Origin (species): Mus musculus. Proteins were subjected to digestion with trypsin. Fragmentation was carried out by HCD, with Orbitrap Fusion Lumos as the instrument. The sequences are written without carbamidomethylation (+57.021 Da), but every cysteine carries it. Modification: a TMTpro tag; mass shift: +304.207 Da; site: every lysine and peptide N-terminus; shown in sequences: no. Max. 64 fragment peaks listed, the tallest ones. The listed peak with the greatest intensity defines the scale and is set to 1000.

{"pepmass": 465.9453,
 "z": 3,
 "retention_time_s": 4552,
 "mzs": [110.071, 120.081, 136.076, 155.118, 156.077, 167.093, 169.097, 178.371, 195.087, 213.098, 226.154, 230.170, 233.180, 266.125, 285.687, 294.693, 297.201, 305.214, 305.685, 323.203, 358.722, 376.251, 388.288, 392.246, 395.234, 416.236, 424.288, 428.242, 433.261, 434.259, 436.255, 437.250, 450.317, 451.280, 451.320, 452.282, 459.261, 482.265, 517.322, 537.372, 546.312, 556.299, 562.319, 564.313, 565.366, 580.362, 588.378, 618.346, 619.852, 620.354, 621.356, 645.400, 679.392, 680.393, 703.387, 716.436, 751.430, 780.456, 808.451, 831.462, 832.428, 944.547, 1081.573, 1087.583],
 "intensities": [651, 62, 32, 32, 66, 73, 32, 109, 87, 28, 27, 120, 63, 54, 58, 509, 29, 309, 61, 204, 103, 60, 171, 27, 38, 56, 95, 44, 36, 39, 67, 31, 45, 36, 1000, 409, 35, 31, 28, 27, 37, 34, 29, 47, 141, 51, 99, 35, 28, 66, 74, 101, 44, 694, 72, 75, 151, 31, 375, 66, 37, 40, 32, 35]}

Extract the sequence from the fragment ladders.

The precursor, m/z 465.9453 with charge state 3+, has neutral mass 1394.814 Da.

Starting from water plus a proton (19.018), the y series reads from the C-terminus:
y1 451.320: +432.302 = K(+304.21)
y2 588.378: +137.058 = H
y3 645.400: +57.022 = G
y4 716.436: +71.036 = A
y5 831.462: +115.026 = D
y6 944.547: +113.085 = L/I
Delta (MH+ - last y): 451.27 = F with the terminal +304.21

Stepping through the b ions from the N-terminus, beginning from a proton (1.007):
b1 452.282: +451.275 = F with the terminal +304.21
b2 565.366: +113.084 = L/I
b3 680.393: +115.027 = D
b4 751.430: +71.037 = A
b5 808.451: +57.021 = G
Delta mass, final b ion to full peptide (MH+ minus water): 569.36 = a gap consistent with H + K(+304.21)

FLDAGHK matches; calculated mass 1394.817 Da. The steps do not tell L from I, so the letters chosen there are not shown by the ladders.

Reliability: 0.99
What each peak is:
451.32,y1
680.39,b3
110.07,Imm-H
294.69,y2^2+
452.28,b1
808.45,b5
305.21,intact tag
323.20,y3^2+
751.43,b4
565.37,b2
358.72,y4^2+
645.40,y3
588.38,y2
424.29,a1
195.09,GH internal
716.44,y4
167.09,GH-28 internal
831.46,y5
120.08,Imm-F
416.24,y5^2+
266.13,AGH internal
944.55,y6
780.46,a5
537.37,a2